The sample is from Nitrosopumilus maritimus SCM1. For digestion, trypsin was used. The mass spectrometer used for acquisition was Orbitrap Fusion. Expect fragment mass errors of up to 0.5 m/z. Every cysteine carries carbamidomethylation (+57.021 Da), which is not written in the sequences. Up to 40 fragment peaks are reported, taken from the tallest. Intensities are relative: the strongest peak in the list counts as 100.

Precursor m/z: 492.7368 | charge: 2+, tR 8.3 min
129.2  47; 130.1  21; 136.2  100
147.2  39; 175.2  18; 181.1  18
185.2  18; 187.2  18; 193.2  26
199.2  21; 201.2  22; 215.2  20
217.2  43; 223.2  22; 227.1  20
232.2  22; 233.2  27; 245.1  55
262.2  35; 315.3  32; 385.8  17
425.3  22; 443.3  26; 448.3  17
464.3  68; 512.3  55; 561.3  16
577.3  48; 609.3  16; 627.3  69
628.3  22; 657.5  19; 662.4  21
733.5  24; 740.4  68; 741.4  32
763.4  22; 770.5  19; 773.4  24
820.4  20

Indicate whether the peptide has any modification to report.
No, none to report.

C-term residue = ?
Residue: arginine (R).

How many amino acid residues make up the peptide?
It has 8 residues.

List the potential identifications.
DEYITSTR
Posterior probability: 99%

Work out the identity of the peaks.
136.2 → immonium Y
175.2 → y1
217.2 → a2
227.1 → b2-H2O
245.1 → b2
464.3 → y4
577.3 → y5
740.4 → y6
741.4 → y6 isotope

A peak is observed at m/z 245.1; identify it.
The ion b2 accounts for m/z 245.1: the first 2 residues (DE), charge 1+.

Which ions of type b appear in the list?
b2.

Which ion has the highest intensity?
m/z 136.2 is due to immonium Y, that is, the immonium ion of tyrosine.

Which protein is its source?
PilT protein domain protein (Nmar_1054, A9A4H2), residues 562 to 569.